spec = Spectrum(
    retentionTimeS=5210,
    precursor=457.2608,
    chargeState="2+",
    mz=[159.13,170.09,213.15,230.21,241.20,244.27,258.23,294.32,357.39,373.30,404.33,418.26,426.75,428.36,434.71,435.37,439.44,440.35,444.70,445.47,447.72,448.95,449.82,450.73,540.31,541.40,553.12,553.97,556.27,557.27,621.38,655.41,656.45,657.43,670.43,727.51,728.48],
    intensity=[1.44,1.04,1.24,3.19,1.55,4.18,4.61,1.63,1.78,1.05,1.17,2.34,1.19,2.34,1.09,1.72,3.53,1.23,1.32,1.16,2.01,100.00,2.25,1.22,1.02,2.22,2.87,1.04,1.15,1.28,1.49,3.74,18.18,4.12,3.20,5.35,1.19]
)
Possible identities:
1) WADLALPK (near certain)
Chemical formula: C44H68N10O11; Explained intensity: 25%; Bond coverage: 5 of 7; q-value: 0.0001; Neutral mass: 912.507 Da
Labelled peaks:
m/z 230.21: a2
m/z 244.27: y2
m/z 258.23: b2
m/z 428.36: y4
m/z 541.40: y5
m/z 656.45: y6
m/z 657.43: y6 M+1
m/z 670.43: b6
m/z 727.51: y7
m/z 728.48: y7 M+1

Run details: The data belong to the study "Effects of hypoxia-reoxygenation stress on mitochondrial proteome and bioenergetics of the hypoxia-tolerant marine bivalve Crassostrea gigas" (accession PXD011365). Sample: Magallana gigas. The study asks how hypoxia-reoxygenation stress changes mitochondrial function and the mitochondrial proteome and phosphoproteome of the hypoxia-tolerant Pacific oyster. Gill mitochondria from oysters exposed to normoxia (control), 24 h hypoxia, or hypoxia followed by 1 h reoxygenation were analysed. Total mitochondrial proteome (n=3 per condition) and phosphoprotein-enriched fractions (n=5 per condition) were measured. The sample: material: gill mitochondria; extract: phosphoprotein-enriched mitochondrial proteins. Proteins were digested with trypsin. The fragments were produced by CID. The fragment scans are low resolution (about ±0.5 m/z).